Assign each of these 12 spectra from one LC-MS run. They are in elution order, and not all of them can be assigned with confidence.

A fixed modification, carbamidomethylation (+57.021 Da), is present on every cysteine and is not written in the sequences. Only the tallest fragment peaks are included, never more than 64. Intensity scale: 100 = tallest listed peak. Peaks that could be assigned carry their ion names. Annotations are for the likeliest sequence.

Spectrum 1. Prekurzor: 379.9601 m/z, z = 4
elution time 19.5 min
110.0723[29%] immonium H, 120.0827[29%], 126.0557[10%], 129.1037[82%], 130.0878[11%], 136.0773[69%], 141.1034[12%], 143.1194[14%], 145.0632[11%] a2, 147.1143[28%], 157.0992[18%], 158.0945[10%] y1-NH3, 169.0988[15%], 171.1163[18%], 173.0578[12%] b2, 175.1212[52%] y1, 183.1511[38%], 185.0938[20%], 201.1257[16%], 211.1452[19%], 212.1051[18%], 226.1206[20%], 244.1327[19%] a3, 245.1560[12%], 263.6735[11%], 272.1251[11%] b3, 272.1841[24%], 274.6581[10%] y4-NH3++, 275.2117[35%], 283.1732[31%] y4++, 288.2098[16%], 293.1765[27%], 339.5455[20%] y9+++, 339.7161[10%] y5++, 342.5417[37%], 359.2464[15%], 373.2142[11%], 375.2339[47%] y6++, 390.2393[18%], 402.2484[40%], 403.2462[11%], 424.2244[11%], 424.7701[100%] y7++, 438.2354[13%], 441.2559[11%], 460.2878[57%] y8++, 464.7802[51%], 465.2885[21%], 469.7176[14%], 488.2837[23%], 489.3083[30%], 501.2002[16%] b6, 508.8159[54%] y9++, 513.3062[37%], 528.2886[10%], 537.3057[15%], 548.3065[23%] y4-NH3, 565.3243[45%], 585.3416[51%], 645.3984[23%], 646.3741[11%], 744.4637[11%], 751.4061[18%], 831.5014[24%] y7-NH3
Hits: {"DGVGGDPAVALPHRR": 0.99}
Explained intensity: 33%
Bond coverage: 9 of 14
Source protein: Protein ERGIC-53 (LMAN1, P49257)
Residues: 31-45
Peptide ends: one end was not made by the enzyme

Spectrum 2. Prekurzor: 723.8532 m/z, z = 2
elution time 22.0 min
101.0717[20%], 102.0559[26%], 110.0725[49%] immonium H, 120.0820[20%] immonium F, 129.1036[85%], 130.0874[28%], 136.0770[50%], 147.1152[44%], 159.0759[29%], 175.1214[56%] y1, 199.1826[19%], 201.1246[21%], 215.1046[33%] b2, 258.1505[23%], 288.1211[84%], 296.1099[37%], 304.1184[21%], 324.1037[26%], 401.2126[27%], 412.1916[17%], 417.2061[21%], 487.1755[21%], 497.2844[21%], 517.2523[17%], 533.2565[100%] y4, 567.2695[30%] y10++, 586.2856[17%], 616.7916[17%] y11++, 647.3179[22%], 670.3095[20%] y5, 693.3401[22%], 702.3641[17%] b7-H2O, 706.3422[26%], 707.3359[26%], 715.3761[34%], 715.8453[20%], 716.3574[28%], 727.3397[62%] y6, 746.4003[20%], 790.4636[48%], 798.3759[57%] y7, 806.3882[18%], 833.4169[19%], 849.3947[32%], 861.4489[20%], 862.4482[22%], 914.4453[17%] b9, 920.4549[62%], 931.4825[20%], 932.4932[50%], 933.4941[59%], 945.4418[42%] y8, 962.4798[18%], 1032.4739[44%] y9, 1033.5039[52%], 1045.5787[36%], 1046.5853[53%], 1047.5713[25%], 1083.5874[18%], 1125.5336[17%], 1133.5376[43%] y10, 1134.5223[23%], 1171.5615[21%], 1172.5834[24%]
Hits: {"VDVTSFAGHPCTR": 0.99}
Explained intensity: 29%
Bond coverage: 9 of 12
Source protein: Agrin (AGRN, O00468)
Residues: 1812-1824
Peptide ends: one end was not made by the enzyme

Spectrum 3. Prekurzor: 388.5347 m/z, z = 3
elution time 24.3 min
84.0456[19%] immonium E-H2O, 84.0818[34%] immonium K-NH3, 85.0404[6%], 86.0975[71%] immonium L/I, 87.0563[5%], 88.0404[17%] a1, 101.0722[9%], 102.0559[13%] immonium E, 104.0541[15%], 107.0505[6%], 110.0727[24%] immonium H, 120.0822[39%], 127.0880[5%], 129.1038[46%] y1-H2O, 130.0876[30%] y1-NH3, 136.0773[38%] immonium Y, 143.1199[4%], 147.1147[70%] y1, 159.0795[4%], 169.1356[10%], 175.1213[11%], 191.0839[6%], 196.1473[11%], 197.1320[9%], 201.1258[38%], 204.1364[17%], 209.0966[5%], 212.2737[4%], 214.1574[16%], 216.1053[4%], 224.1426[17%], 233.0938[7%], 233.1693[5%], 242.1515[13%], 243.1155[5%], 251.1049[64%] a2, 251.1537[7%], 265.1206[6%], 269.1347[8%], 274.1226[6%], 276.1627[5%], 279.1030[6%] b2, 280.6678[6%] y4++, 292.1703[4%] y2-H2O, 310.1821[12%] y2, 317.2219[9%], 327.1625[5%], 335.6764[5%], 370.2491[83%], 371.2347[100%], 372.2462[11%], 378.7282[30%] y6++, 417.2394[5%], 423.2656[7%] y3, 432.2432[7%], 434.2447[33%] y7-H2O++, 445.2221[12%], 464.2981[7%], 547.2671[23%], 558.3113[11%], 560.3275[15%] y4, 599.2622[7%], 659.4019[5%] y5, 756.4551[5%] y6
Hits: {"DYEPVHLYK": 0.99}
Explained intensity: 48%
Bond coverage: 7 of 8
Source protein: 5'-nucleotidase domain-containing protein 3 (NT5DC3, Q86UY8)
Residues: 240-248
Peptide ends: one end was not made by the enzyme

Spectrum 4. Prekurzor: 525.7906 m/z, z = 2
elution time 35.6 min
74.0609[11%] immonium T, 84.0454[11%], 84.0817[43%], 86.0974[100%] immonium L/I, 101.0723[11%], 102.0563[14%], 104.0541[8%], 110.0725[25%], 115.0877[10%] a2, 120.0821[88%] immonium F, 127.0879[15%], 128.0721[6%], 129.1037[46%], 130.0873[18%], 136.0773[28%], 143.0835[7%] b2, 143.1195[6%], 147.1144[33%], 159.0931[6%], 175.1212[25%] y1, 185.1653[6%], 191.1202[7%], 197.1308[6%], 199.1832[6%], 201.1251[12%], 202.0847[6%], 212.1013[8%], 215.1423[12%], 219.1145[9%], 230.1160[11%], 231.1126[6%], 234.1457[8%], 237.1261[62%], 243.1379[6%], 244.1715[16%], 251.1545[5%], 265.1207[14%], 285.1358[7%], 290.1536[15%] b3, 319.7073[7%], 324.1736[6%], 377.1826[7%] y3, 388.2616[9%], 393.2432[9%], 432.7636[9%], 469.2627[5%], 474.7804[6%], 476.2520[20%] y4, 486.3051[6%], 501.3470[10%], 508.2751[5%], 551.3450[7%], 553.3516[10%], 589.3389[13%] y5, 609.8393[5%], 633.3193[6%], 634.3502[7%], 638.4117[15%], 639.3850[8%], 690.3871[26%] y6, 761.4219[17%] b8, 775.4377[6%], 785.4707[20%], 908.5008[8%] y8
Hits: {"AAFATLVSDR": 0.99}
Explained intensity: 36%
Bond coverage: 8 of 9
Source protein: Nuclear pore complex protein Nup85 (NUP85, Q9BW27)
Residues: 496-505
Peptide ends: one end was not made by the enzyme

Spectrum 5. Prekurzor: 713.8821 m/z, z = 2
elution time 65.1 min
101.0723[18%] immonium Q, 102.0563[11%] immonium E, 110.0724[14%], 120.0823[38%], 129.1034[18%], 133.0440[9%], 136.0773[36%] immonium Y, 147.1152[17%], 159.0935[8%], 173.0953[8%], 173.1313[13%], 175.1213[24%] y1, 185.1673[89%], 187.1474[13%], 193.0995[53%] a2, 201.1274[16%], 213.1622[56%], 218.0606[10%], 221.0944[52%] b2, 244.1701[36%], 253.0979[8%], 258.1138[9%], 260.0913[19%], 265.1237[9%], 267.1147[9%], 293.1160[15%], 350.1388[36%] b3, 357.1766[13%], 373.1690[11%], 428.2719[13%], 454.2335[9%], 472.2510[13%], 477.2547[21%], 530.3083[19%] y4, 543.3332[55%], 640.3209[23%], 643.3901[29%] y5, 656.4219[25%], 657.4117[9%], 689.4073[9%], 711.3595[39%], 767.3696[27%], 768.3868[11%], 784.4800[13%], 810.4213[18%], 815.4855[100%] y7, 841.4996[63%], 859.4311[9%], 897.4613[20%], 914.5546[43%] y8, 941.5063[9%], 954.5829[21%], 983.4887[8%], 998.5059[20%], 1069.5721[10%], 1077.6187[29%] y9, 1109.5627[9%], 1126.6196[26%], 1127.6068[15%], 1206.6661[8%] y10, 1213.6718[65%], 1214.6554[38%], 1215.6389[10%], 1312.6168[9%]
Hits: {"GYEYVTALQNLR": 0.99}
Explained intensity: 30%
Bond coverage: 7 of 11
Source protein: Serotransferrin (TF, Q29443)
Residues: 339-350
Peptide ends: one end was not made by the enzyme

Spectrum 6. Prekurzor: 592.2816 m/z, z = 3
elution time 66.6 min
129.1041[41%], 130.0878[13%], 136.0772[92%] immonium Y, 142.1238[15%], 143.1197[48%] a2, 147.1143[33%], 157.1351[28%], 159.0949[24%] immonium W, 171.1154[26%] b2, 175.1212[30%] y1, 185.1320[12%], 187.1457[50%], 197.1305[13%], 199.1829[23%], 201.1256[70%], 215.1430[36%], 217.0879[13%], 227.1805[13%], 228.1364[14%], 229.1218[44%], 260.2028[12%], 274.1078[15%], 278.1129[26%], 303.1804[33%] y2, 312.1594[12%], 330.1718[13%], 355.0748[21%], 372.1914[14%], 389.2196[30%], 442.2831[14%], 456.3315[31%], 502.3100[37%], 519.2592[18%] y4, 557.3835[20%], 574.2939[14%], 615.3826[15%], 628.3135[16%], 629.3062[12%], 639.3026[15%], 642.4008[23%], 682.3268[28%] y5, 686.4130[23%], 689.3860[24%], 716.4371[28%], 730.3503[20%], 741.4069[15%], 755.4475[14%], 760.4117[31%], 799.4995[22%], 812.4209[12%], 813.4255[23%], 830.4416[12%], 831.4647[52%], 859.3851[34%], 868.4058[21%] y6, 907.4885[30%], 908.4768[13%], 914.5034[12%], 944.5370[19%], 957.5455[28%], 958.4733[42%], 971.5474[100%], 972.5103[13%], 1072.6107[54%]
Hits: {"GIDPTPYYWYTDQR": 0.85, "other": 0.15}
Explained intensity: 19%
Bond coverage: 6 of 13
Source protein: Asparagine--tRNA ligase, cytoplasmic (NARS1, O43776)
Residues: 493-506
Peptide ends: one end was not made by the enzyme

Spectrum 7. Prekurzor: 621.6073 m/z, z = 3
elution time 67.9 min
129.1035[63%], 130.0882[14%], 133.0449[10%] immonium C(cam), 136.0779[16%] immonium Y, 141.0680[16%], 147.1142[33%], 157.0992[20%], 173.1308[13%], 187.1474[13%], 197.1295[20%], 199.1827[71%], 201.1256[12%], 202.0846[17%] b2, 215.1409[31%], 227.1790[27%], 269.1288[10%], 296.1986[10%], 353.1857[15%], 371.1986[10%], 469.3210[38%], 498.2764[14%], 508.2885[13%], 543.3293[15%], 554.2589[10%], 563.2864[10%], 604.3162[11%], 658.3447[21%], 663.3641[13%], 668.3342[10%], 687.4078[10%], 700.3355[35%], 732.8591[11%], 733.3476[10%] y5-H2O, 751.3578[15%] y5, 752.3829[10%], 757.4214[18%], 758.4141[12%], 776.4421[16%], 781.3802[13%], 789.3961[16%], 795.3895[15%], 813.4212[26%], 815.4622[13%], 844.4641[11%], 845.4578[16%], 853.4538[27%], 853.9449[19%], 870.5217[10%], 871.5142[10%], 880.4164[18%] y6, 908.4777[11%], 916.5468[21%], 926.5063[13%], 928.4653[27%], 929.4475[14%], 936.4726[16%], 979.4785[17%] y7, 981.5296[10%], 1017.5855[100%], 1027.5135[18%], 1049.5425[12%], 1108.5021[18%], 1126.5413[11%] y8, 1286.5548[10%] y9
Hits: {"SNDPYCFVEFYEHR": 0.75, "other": 0.25}

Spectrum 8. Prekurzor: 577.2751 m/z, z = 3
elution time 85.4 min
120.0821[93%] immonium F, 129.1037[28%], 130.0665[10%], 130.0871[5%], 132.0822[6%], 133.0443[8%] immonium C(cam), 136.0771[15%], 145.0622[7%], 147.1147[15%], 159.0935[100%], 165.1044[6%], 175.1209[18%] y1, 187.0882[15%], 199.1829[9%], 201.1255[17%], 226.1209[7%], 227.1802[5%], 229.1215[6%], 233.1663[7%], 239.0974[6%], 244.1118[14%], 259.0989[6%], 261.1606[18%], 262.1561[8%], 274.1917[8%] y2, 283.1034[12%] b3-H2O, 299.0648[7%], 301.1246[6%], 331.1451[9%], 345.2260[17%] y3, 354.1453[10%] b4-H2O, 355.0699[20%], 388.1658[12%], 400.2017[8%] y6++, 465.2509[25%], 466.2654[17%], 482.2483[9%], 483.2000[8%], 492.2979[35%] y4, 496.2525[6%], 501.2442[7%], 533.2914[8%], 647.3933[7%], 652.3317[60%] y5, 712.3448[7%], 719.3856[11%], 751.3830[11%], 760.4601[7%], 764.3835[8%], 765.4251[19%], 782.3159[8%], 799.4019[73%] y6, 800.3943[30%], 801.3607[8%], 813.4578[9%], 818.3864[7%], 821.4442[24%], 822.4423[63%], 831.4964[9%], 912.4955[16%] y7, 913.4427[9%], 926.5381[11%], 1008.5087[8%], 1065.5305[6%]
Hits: {"EGNAEESTLFCFAVR": 0.90}
Explained intensity: 34%
Bond coverage: 7 of 14
Source protein: Clathrin heavy chain 1 (CLTC, Q00610)
Residues: 207-221
Peptide ends: one end was not made by the enzyme

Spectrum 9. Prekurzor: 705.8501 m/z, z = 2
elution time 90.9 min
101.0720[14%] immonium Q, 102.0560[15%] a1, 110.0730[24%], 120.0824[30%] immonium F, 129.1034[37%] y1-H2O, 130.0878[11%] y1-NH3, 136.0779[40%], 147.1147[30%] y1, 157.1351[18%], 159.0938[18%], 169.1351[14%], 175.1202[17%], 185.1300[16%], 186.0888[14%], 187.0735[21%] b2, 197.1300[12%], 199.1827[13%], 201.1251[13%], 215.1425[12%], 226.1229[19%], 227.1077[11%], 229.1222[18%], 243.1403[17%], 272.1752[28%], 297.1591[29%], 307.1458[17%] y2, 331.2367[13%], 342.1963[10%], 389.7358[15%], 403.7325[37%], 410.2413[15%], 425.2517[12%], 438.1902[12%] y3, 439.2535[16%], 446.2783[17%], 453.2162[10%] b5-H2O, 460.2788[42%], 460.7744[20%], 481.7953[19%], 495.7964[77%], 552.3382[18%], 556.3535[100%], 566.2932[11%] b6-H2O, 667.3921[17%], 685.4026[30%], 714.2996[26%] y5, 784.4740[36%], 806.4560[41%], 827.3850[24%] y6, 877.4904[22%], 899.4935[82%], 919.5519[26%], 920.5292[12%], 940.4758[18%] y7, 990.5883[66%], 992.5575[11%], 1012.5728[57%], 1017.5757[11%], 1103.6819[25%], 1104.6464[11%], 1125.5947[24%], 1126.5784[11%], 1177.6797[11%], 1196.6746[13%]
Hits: {"EGVGQLLFEMCK": 0.90}
Explained intensity: 18%
Bond coverage: 7 of 11
Source protein: Small subunit processome component 20 homolog (UTP20, O75691)
Residues: 222-233
Peptide ends: one end was not made by the enzyme

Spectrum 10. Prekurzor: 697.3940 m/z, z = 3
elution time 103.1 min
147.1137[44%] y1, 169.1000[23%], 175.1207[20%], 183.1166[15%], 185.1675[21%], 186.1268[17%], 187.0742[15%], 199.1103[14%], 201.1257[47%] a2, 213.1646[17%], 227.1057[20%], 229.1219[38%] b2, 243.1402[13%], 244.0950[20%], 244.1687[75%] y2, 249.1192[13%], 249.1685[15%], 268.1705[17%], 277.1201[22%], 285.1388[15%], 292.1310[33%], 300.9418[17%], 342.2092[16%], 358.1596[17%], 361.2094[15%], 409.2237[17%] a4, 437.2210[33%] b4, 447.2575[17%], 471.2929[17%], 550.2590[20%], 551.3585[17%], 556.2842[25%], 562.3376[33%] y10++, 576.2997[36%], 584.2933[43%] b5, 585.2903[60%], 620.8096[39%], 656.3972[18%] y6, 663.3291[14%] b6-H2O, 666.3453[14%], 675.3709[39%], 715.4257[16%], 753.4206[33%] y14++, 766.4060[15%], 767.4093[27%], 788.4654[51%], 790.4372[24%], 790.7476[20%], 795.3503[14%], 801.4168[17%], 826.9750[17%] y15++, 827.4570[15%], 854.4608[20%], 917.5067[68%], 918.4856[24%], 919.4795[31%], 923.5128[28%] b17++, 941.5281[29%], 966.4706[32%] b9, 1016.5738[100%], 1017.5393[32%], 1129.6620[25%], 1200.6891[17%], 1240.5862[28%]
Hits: {"DLAHFPAVDPEKIAVEIPK with an M+1 precursor": 0.55, "other": 0.45}

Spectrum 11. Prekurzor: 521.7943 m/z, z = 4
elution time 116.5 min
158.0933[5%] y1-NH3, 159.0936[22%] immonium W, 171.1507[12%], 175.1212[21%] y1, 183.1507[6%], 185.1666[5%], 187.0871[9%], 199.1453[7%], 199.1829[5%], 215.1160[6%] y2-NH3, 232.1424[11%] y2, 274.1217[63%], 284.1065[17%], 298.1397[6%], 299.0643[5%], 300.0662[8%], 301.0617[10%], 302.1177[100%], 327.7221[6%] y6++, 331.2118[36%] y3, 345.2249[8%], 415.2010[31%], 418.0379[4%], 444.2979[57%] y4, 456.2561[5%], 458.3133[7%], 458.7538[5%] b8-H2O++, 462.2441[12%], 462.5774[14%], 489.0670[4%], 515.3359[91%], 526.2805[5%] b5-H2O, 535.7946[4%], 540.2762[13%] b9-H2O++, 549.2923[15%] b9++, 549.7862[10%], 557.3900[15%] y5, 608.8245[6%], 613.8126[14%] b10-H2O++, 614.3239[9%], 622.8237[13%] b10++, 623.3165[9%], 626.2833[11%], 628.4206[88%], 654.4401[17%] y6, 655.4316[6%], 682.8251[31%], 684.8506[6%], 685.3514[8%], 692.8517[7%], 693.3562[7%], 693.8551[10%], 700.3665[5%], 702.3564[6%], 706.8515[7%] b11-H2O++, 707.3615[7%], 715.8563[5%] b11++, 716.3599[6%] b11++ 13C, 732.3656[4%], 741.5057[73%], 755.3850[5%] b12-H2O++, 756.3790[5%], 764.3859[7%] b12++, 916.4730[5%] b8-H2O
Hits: {"EGFPIRPHYFWPLLVGR": 0.99}
Explained intensity: 28%
Bond coverage: 8 of 16
Source protein: Leucine-rich PPR motif-containing protein, mitochondrial (LRPPRC, P42704)
Residues: 433-449
Peptide ends: one end was not made by the enzyme

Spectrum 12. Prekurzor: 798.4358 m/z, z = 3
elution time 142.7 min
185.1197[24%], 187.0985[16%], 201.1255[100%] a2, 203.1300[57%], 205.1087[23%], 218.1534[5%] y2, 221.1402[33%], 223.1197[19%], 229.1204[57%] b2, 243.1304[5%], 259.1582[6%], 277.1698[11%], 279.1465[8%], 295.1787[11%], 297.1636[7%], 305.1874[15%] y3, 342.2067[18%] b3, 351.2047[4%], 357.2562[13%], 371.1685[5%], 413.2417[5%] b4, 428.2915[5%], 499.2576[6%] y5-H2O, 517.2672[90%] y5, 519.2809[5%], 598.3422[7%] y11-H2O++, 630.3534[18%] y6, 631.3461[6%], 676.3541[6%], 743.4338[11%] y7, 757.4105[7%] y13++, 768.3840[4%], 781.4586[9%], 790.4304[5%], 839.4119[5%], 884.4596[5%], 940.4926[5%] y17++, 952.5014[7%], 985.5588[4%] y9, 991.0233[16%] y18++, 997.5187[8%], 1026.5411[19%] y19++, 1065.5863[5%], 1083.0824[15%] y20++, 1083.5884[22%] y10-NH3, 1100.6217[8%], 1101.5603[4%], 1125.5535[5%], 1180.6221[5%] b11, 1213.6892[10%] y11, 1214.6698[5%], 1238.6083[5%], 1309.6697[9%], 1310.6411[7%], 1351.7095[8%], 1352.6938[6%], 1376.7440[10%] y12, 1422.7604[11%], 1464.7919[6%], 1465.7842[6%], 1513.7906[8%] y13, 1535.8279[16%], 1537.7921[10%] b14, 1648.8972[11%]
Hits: {"DILATN[Ammonia-loss]GVIHYIDELLIPDSAK": 0.70, "other": 0.30}

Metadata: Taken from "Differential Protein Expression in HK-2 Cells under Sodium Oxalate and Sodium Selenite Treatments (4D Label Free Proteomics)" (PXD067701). The specimen is from Homo sapiens. Peptides were generated by digestion with trypsin. Instrument = Q Exactive; fragmentation = HCD.